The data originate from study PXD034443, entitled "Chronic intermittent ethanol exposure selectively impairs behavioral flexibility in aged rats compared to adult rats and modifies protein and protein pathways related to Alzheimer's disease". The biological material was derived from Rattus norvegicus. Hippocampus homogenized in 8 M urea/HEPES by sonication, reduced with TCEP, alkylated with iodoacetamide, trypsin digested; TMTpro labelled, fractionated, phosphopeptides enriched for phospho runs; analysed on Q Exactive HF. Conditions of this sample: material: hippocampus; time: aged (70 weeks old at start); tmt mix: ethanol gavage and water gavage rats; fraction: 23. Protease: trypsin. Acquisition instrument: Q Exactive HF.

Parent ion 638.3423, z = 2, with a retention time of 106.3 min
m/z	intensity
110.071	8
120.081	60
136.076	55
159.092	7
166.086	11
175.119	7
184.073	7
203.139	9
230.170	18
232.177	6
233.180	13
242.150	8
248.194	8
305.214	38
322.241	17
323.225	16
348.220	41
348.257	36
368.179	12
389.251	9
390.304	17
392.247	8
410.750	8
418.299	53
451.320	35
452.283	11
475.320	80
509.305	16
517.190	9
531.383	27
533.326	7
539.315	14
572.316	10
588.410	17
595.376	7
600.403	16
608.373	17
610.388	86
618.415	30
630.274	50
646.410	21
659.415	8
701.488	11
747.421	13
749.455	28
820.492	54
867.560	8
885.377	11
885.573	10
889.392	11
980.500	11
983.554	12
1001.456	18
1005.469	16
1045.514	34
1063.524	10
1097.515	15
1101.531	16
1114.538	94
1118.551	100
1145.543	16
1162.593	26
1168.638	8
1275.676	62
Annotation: 368.179 y3 +D[+21.9819]VL | 630.274 y5 +FD | 418.299 b1 +[+304.2071]-L | 531.383 b2 +L | 646.410 b3 +D | 1045.514 b6 +FDD[+21.9819] | 390.304 a1 | 618.415 a3 | 1275.676 precursor | 120.081 imm. F | 305.214 whole tag
ID: [+304.2071]-LLDFDDVL with a sodium ion in place of a proton (+21.982 Da); the site is not settled
How sure: 90%
Observed mass: 1274.670 Da